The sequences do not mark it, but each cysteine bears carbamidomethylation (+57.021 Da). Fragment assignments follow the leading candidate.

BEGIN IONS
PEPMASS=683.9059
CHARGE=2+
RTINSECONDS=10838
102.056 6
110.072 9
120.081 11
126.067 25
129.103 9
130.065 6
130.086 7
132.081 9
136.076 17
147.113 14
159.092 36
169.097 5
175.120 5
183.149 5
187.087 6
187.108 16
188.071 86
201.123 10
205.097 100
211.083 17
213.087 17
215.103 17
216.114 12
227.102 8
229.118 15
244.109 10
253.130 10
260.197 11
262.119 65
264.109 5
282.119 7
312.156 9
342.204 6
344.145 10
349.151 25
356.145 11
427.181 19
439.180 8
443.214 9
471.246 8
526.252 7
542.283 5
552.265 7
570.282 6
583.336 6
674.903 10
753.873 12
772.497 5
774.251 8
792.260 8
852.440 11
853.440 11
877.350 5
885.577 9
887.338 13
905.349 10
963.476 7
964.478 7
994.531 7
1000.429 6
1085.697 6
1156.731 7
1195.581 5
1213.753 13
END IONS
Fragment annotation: 126.067: a1 | 211.083: b2 | 147.113: y1 | 1213.753: y13 | 260.197: y2 | 674.903: p-18^2 | 110.072: H immonium | 885.577: y9 | 129.103: y1-18 | 130.086: y1-17 | 994.531: b11 | 282.119: b3 | 1156.731: y12 | 1085.697: y11 | 772.497: y8 | 264.109: b3-18
Call: H(+15.99)GATVLTALGGILK, probability 90%
PTMs: oxidation on H1
Formula: C61H107N17O18
Monoisotopic mass: 1365.7980 Da
Error: -0.6 ppm
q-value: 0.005
Protein: Myoglobin (MB, P02144)
Location: 65-78

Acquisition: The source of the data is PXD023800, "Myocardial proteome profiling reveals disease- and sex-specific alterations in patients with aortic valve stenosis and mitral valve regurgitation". Origin (species): Homo sapiens. The sample: run type: pooled QC; method: Q Exactive HF-X, label-free data-dependent acquisition, unfractionated. Peptides were generated by digestion with trypsin. Fragmentation was done with HCD.